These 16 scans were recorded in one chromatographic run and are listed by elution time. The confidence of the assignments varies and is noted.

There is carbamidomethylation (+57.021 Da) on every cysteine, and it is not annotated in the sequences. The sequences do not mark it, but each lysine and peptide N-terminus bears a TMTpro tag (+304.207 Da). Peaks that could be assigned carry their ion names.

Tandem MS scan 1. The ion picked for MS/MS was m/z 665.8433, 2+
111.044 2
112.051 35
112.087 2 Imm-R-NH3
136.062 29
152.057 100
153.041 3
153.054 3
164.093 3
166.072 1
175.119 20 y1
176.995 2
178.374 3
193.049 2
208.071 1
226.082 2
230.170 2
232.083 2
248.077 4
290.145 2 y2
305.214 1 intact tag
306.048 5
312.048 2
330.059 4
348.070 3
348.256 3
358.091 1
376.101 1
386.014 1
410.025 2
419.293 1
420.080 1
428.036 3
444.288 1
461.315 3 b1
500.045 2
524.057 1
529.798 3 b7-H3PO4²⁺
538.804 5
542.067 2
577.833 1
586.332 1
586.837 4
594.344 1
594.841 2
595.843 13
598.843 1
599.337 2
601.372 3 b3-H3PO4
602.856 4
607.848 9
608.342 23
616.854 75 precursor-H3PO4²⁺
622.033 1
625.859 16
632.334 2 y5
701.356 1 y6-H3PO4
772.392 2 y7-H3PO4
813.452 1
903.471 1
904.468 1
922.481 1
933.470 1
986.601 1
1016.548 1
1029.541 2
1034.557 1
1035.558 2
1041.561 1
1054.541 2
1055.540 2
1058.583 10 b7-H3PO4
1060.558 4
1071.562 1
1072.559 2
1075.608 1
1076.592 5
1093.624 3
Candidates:
1. RAS(ph)TQLDR (confidence 98%)

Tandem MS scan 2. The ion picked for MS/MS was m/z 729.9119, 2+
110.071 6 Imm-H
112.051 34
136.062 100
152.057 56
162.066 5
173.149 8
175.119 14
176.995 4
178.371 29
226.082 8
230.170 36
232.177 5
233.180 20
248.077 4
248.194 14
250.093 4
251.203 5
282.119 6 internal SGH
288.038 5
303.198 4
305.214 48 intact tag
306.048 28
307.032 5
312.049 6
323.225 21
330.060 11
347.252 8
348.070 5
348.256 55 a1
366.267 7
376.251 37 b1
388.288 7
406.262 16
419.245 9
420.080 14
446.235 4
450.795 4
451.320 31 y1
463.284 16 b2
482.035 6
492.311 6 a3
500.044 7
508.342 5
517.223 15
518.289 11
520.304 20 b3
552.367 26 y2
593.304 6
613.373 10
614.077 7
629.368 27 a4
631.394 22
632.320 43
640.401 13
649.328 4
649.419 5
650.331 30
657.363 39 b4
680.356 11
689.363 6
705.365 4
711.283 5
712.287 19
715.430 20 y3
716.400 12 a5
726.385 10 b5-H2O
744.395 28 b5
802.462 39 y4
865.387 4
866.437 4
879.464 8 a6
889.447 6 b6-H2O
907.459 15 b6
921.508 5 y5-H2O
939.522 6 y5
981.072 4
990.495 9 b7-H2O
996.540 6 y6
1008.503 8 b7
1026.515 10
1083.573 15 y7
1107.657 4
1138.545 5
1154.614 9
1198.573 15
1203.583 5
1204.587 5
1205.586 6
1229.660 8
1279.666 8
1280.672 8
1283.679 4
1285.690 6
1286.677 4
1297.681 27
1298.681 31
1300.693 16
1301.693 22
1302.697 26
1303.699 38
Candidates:
1. ASGHSYTK (confidence 99%)

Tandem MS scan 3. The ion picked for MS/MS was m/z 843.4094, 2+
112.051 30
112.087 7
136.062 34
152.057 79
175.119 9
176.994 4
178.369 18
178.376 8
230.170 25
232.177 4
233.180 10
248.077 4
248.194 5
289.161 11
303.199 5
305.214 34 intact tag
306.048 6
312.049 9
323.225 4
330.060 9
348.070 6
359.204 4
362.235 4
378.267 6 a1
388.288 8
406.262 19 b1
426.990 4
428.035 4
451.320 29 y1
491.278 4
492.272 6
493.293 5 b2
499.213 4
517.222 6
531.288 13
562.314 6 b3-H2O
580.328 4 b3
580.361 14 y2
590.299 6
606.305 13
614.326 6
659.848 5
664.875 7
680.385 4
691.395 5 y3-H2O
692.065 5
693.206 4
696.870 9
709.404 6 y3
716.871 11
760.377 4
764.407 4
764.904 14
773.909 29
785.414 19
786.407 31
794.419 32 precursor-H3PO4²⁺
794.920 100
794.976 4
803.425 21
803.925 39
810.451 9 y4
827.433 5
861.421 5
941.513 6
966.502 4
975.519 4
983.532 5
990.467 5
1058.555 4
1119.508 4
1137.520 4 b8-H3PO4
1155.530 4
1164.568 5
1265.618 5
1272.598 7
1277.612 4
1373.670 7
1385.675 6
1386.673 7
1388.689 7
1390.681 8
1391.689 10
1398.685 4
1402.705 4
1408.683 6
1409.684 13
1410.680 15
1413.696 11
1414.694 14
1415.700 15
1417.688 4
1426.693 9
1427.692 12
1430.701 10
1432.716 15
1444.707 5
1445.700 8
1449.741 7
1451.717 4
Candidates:
1. TSSS(ph)ETEEK (confidence 70%)
2. TSS(ph)SETEEK (confidence 15%)

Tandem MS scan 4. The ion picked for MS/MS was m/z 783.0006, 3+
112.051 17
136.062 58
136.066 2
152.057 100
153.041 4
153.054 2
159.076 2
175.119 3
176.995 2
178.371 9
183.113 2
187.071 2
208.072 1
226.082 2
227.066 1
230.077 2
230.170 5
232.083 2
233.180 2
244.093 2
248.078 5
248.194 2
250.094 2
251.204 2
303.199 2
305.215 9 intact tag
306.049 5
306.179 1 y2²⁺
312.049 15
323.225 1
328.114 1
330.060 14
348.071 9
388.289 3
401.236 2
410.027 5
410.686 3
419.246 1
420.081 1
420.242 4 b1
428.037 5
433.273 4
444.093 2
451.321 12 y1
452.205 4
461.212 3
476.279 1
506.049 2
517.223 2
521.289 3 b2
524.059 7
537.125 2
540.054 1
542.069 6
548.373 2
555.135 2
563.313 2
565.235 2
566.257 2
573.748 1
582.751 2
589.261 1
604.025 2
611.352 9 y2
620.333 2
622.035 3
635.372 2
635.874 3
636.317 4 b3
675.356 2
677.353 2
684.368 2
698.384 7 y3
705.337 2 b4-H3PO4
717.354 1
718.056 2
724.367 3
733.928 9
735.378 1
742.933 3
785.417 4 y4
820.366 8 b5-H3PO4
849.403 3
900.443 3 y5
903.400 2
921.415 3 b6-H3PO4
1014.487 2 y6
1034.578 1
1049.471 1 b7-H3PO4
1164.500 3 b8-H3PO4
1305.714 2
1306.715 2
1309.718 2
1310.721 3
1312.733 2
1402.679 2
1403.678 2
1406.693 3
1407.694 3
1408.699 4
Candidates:
1. DTDS(ph)DTQDANDSSCK (confidence 85%)
2. none of these (confidence 15%)

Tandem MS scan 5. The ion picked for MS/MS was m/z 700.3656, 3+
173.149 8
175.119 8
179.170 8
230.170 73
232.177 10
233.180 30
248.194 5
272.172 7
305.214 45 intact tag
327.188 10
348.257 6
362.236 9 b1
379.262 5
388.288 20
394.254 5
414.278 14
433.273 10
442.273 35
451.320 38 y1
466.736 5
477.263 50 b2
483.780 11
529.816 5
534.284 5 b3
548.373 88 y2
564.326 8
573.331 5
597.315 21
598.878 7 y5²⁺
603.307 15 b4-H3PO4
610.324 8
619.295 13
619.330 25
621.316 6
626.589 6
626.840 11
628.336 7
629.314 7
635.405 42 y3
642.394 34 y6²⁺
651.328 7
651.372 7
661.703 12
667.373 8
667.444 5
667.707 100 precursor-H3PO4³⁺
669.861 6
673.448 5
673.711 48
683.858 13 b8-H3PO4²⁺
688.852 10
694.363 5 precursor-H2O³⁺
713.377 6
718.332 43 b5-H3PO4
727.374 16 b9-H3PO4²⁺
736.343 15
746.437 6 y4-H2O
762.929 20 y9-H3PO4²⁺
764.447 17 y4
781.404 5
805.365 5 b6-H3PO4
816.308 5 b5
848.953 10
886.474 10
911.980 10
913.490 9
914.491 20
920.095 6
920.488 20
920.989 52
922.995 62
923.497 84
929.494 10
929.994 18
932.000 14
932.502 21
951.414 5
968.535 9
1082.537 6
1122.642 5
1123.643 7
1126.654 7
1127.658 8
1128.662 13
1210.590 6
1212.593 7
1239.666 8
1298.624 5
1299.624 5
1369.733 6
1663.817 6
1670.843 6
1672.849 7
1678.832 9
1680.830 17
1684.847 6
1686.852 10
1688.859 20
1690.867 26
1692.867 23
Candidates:
1. GDGS(ph)DSKESPK (confidence 75%)
2. GDGSDS(ph)KESPK (confidence 25%)

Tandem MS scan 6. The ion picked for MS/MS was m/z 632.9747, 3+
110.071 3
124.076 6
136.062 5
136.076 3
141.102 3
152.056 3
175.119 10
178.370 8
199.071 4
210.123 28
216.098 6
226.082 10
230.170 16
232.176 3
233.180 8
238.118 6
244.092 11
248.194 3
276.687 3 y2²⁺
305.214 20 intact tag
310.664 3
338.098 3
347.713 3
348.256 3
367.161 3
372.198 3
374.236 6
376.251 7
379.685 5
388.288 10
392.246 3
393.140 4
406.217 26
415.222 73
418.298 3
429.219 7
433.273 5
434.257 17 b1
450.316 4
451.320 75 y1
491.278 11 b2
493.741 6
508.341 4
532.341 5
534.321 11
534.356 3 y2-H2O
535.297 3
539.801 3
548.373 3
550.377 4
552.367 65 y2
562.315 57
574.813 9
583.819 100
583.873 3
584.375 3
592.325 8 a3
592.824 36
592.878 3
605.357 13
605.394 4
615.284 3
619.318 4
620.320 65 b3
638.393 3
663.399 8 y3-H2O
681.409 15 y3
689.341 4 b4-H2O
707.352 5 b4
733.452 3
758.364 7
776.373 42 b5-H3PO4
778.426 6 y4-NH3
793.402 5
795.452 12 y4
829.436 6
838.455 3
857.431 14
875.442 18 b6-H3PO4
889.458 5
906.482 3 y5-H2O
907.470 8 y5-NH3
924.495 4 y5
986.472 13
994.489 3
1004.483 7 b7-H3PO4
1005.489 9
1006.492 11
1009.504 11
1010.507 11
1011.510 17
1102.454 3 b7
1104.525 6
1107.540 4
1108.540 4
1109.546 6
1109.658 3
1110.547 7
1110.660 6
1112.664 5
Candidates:
1. EGESS(ph)VENETK (confidence 95%)

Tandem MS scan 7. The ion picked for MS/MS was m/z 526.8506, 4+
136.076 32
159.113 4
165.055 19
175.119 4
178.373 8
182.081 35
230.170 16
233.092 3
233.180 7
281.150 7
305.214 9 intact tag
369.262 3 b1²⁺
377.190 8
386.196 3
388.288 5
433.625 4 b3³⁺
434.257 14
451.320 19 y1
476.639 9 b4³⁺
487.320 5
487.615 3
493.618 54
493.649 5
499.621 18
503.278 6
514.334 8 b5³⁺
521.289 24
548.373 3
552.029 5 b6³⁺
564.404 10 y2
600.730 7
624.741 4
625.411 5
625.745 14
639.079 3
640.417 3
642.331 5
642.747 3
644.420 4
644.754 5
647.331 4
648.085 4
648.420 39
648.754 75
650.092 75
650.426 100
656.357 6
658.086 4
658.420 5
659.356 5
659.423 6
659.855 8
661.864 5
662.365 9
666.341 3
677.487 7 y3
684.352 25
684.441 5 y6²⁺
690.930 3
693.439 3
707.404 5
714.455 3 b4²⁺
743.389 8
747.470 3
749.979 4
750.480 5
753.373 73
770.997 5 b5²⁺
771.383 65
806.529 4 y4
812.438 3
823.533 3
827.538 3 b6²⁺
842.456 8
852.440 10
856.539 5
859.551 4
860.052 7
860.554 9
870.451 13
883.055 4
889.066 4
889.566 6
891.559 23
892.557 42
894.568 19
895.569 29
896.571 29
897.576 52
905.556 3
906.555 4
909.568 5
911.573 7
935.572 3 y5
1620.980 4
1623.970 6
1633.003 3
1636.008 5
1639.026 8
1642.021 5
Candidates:
1. KKEELLK (confidence 35%)
2. KKEEIIK (confidence 35%)
3. KKEEILK (confidence 15%)

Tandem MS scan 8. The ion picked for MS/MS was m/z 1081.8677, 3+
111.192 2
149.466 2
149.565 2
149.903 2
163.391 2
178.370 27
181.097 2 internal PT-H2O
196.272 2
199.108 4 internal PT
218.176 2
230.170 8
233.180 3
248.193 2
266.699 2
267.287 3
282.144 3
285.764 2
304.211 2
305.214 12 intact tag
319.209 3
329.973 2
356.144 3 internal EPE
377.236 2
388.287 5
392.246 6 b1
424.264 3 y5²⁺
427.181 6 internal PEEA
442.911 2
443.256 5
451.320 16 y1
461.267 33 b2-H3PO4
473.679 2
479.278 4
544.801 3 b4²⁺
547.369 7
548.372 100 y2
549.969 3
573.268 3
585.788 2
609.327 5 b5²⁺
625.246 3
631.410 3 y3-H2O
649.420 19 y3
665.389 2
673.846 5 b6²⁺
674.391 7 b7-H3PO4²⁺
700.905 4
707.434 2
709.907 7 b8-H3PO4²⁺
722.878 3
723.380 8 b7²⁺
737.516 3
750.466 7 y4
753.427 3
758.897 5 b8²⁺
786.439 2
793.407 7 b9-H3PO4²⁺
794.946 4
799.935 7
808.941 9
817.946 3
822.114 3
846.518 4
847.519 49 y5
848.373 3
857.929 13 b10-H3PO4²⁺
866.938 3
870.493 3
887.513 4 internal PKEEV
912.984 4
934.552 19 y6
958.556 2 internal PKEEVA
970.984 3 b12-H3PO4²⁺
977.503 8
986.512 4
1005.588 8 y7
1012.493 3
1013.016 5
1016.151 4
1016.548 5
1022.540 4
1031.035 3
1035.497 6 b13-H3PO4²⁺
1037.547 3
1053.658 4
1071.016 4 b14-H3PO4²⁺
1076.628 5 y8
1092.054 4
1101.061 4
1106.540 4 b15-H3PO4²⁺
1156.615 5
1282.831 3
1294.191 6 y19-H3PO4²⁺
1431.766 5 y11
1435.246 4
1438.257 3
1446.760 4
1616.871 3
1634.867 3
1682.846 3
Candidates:
1. SS(ph)PKEEVAS(ph)EPEEAASPTTPK (confidence 98%)

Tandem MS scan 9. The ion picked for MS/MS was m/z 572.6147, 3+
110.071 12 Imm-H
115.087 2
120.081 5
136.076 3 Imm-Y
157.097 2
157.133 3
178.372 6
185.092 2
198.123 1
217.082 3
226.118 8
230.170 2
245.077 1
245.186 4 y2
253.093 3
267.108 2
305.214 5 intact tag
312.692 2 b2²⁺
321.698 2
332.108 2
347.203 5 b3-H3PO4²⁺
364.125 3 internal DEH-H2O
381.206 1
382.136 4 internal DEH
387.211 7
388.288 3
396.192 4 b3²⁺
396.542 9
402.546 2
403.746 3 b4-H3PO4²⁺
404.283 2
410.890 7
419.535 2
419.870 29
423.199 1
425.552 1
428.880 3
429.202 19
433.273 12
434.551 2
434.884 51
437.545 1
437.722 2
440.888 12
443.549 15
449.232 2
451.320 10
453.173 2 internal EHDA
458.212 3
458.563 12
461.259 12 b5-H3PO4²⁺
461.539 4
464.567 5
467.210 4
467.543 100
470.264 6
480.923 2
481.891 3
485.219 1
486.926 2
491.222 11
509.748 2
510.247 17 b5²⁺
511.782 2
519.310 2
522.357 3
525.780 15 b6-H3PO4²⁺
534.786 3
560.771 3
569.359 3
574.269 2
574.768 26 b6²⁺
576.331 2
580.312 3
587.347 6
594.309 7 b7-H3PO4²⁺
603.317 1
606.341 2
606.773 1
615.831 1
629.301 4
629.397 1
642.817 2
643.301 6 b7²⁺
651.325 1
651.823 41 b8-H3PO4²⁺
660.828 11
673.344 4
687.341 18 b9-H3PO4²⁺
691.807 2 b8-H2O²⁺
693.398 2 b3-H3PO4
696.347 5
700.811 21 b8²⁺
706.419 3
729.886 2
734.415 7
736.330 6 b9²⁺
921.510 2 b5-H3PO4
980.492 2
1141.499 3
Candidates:
1. YRS(ph)IDEHDAII (confidence 99%)

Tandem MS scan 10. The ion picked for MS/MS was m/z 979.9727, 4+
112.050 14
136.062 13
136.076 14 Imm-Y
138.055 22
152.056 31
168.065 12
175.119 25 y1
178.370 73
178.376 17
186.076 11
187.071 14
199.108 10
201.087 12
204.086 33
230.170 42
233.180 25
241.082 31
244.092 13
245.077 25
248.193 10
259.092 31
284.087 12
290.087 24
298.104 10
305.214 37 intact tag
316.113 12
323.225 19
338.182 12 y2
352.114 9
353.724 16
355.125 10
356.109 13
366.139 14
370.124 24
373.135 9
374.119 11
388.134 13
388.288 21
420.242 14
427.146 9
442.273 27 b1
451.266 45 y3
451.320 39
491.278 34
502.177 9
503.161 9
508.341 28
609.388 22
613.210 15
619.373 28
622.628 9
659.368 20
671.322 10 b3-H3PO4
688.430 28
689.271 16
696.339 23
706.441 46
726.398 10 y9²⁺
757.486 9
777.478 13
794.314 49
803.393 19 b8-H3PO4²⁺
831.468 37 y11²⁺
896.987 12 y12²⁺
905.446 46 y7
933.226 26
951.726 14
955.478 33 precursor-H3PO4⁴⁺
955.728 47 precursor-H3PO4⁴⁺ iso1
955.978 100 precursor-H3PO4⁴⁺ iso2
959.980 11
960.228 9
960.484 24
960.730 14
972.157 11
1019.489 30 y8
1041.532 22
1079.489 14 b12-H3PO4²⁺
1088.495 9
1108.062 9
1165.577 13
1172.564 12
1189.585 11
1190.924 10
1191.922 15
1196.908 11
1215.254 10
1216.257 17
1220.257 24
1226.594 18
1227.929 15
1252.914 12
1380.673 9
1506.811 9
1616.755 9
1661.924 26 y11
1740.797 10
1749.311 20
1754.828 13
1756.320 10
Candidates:
1. HCS(ph)EEKEDEEYMPIKNPNQDIYR (confidence 99%)

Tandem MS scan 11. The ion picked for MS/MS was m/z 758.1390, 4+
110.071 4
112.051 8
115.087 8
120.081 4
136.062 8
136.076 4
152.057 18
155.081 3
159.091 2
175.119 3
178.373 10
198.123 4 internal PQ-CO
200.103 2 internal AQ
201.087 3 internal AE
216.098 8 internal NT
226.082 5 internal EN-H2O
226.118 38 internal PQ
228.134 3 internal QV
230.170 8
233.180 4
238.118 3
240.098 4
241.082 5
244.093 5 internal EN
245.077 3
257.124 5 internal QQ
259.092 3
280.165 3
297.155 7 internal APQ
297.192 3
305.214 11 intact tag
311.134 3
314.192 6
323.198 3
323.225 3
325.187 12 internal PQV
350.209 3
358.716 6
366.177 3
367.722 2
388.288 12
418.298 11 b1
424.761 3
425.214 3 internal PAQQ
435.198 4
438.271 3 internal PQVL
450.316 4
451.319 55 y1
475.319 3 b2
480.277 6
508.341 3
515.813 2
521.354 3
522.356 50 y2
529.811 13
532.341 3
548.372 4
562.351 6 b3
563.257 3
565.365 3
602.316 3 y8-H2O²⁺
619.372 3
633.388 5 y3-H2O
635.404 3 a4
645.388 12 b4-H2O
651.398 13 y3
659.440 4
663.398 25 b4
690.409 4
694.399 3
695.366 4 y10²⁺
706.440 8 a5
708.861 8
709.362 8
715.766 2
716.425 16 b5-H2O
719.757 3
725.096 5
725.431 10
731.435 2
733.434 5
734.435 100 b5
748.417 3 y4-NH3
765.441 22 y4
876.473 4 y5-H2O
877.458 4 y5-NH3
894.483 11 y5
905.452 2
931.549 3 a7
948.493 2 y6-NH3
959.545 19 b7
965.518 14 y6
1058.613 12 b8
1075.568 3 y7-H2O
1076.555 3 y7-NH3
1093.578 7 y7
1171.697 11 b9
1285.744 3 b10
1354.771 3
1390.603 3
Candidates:
1. LGSTAPQVLNTSS(ph)PAQQAENEAK (confidence 70%)
2. LGSTAPQVLNTS(ph)SPAQQAENEAK (confidence 20%)
3. LGSTAPQVLNT(ph)SSPAQQAENEAK (confidence 10%)

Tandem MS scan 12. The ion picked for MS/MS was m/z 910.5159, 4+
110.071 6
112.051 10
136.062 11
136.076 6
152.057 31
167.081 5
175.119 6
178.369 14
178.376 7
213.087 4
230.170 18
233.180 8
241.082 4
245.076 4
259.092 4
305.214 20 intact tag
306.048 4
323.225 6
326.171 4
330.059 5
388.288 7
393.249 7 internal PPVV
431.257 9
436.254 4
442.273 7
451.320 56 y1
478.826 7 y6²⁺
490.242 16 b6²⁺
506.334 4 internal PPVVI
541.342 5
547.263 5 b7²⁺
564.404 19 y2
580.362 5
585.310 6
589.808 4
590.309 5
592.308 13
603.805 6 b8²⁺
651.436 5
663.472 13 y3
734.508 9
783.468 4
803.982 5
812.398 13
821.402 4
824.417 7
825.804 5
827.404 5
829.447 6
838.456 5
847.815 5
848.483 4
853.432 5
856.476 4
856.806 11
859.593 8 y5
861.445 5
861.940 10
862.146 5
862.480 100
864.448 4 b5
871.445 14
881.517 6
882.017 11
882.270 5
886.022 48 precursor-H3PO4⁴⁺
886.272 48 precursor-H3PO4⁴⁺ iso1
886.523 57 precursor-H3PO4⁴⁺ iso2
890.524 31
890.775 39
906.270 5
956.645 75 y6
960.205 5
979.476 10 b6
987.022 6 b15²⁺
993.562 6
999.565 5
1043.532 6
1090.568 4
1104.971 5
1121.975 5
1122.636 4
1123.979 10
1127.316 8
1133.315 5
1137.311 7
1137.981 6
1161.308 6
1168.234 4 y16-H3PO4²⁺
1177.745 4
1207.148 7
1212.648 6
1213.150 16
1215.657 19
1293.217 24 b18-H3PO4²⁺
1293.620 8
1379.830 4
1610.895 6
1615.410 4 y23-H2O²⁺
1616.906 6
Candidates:
1. SSNRDDNLPLTEAVRPKT(ph)PPVVIK (confidence 85%)
2. none of these (confidence 15%)

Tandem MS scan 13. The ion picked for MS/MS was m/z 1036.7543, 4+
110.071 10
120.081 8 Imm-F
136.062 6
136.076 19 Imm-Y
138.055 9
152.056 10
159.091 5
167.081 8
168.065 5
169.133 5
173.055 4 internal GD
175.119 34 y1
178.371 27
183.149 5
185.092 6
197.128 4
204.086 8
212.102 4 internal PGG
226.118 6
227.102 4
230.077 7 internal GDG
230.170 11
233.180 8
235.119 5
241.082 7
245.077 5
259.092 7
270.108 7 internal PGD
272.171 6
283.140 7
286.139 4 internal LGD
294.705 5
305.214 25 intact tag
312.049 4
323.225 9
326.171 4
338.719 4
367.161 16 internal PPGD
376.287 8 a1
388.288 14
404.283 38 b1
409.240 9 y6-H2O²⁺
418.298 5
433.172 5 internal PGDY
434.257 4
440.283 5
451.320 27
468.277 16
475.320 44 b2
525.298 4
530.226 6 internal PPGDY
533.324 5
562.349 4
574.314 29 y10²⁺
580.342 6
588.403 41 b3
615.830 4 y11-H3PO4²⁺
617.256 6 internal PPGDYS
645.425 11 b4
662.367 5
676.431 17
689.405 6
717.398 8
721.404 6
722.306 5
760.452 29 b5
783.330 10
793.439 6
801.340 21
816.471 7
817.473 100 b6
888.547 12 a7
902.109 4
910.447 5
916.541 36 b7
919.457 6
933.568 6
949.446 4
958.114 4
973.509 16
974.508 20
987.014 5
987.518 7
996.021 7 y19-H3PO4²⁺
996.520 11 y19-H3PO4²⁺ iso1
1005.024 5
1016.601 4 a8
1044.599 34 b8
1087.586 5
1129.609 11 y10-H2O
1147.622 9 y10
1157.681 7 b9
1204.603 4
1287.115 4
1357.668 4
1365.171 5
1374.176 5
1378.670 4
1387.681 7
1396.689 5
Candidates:
1. VALGDGVQLPPGDYSTT(ph)PGGTLFSTT(ph)PGGTRIIYDR (confidence 25%)
2. VALGDGVQLPPGDYS(ph)TTPGGTLFSTT(ph)PGGTRIIYDR (confidence 15%)
3. VALGDGVQLPPGDYS(ph)TT(ph)PGGTLFSTTPGGTRIIYDR (confidence 5%)
4. VALGDGVQLPPGDY(ph)STTPGGTLFSTT(ph)PGGTRIIYDR (confidence 5%)
5. none of these (confidence 50%)

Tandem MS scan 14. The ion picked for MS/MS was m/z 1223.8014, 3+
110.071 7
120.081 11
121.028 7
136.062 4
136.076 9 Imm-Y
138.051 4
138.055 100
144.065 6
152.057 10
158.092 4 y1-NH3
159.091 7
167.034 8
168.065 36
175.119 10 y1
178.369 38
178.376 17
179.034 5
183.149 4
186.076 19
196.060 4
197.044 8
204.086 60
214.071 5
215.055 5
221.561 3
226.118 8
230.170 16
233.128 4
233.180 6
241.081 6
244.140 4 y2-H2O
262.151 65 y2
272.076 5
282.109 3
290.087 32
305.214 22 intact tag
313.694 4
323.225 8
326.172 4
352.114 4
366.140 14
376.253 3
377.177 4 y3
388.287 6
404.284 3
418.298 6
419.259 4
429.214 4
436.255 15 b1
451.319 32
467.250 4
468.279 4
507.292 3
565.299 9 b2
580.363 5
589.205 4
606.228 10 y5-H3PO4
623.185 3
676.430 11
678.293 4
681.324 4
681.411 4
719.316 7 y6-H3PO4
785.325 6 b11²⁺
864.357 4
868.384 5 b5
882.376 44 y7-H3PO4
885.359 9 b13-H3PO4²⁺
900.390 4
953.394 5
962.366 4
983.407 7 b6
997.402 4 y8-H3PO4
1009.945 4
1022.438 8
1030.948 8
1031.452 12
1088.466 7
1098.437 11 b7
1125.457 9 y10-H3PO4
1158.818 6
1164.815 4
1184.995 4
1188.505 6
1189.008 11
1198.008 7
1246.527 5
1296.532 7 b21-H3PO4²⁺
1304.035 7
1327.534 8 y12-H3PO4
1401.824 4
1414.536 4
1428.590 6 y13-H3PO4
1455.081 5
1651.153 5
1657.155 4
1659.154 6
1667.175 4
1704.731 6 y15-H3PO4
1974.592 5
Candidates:
1. MEGMDDDAEDRMS(ph)YLTAMGADYLS(ph)CDSR (confidence 99%)

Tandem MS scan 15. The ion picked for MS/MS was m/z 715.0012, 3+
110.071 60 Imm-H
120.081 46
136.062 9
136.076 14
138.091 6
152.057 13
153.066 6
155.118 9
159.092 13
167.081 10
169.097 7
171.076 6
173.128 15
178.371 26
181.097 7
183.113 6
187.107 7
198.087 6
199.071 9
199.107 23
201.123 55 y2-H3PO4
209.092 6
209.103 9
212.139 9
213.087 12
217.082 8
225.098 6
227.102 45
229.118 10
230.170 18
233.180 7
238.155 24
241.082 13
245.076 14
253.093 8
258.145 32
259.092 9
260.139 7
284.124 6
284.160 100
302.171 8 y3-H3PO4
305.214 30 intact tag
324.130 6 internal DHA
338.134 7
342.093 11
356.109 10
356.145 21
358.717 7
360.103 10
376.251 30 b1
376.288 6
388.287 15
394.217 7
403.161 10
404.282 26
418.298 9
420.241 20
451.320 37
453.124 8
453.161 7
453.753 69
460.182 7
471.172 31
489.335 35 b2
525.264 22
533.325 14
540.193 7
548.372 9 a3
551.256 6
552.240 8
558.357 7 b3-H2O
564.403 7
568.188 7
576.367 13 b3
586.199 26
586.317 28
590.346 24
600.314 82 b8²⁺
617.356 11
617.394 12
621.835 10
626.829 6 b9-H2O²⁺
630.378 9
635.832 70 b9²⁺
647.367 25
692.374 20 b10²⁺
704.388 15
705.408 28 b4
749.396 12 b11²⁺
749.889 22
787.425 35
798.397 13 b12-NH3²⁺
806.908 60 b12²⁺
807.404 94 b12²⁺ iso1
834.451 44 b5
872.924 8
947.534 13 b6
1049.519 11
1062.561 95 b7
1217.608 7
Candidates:
1. AISEELDHALNDMTS(ph)I (confidence 90%)
2. AISEELDHALNDMT(ph)SI (confidence 5%)

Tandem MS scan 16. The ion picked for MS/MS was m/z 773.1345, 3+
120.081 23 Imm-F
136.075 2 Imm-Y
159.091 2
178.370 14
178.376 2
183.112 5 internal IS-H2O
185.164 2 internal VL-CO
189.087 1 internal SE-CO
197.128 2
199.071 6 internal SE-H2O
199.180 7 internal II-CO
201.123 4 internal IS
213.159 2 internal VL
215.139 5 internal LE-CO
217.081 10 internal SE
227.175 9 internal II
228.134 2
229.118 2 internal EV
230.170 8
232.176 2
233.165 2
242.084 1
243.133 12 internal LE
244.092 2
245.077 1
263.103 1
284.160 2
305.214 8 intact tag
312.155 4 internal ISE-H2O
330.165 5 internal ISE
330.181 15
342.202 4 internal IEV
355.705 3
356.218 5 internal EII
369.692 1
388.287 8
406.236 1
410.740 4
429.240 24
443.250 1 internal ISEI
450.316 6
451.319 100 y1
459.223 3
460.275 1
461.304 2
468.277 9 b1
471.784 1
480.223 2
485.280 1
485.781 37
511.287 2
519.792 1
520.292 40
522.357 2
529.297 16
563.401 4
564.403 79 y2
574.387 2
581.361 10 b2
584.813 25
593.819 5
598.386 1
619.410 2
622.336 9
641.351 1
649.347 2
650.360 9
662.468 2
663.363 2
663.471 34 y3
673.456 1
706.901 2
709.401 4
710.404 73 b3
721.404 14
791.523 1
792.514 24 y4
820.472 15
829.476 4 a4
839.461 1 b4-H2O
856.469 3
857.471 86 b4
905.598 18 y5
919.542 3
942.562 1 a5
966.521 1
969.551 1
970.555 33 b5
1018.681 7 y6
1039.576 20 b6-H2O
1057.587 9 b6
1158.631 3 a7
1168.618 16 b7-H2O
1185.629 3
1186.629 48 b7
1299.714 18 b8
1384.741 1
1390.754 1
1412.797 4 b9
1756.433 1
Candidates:
1. YLEFISEIIIEVLK (confidence 99%)
Another precursor seems to contribute: TTDVVVAGEFDQGSDEENVQVLK, charge 4, m/z 772.65; its peaks: b3 622.336, b4 721.404, b5 820.472, b6 919.542

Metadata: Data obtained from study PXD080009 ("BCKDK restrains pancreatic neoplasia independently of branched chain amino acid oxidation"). The sample originates from Mus musculus. Mouse pancreas tissue from a KRAS G12D PanIN model was analysed to study the role of BCKDK and BCKDH complex loss in pancreatic neoplasia. Phosphopeptides were enriched and quantified with TMT 16-plex labelling. Sample conditions: material: pancreas tissue; extract: phosphopeptide enrichment (Fe-NTA). Digestion of the proteins employed trypsin. Instrument: Orbitrap Fusion Lumos (fragmentation by HCD).